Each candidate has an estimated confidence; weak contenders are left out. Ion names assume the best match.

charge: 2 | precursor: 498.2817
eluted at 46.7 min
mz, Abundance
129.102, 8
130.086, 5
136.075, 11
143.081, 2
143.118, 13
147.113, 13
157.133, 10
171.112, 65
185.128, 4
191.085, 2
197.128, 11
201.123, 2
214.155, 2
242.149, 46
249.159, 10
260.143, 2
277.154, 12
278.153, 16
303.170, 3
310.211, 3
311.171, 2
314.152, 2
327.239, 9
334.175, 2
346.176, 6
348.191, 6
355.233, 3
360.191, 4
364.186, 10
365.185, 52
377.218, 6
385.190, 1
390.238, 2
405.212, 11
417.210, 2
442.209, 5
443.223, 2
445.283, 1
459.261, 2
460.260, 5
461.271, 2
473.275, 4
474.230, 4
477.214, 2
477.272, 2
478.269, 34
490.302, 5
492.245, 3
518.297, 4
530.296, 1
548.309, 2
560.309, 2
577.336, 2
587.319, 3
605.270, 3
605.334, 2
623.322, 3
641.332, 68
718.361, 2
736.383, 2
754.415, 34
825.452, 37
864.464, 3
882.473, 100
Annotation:
129.102  y1-H2O
130.086  y1-NH3
136.075  imm(Y)
143.118  a2
147.113  y1
157.133  int. AL-CO
171.112  b2
185.128  int. AL
201.123  int. LS
214.155  a3
242.149  b3
249.159  int. LY-CO
260.143  y2-H2O
277.154  int. LY
278.153  y2
327.239  a4
346.176  int. YLS-H2O
348.191  int. ALY
355.233  b4
364.186  int. YLS
365.185  y3
390.238  int. LYL
405.212  int. GALY
460.260  y4-H2O
461.271  int. ALYL
477.272  int. LYLS
478.269  y4
490.302  a5
518.297  b5
623.322  y5-H2O
641.332  y5
754.415  y6
825.452  y7
864.464  y8-H2O
882.473  y8
Top candidate: LGALYLSMK - 99%
PTMs: none
Calculated monoisotopic mass: 994.5521 Da
Precursor mass error: -3.3 ppm
Matched intensity: 88%
Backbone bonds with an ion: 8 of 8
Protein's organism: Homo sapiens

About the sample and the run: In terms of species, the sample is from Homo sapiens. How were the ions fragmented? By HCD.